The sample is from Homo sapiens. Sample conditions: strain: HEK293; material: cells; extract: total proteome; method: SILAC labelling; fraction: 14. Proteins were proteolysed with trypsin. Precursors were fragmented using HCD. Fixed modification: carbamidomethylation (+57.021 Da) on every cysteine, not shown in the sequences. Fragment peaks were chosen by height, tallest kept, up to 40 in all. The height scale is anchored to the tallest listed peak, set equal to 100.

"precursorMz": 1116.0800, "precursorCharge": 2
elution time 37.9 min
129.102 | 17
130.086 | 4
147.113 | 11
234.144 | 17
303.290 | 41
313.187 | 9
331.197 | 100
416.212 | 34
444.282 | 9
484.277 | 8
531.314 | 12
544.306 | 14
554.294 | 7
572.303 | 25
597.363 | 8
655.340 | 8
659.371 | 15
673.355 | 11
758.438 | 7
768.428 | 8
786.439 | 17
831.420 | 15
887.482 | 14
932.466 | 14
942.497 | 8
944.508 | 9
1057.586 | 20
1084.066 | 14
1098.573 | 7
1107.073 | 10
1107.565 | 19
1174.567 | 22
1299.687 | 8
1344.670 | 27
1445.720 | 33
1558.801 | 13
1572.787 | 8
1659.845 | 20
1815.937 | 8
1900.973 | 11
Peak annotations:
ion	m/z
y1 +K	147.113
y2 +S	234.144
y3 +P	331.197
y4 +L	444.282
y5 +S	531.314
y6 +Q	659.371
y8 +GD	831.420
y9 +T	932.466
y11 +NQ	1174.567
y13 +GI	1344.670
y14 +T	1445.720
y15 +L	1558.801
y16 +T	1659.845
y18 +GV	1815.937
b4	416.212
b6 +GV	572.303
b7 +T	673.355
b8 +L	786.439
b9 +T	887.482
b10 +G	944.508
b11 +I	1057.586
b13 +NQ	1299.687
b16 +TGD	1572.787
b19 +QSL	1900.973
y1-H2O	129.102
y1-NH3	130.086
y3-H2O	313.187
b6-H2O	554.294
b7-H2O	655.340
b8-H2O	768.428
a6	544.306
a8	758.438
precursor-H2O(2+)	1107.073
precursor-NH3(2+)	1107.565
Best candidate: KATDGVTLTGINQTGDQSLPSK, 99%
Mods: none; Elemental formula: C93H159N27O36; Monoisotopic mass: 2230.1441 Da; Matched intensity: 87%; Cleavages seen: 15 of 21; Protein: Protein kinase C and casein kinase substrate in neurons protein 2 (PACSIN2, Q9UNF0); Position in protein: 319-340; Species: Homo sapiens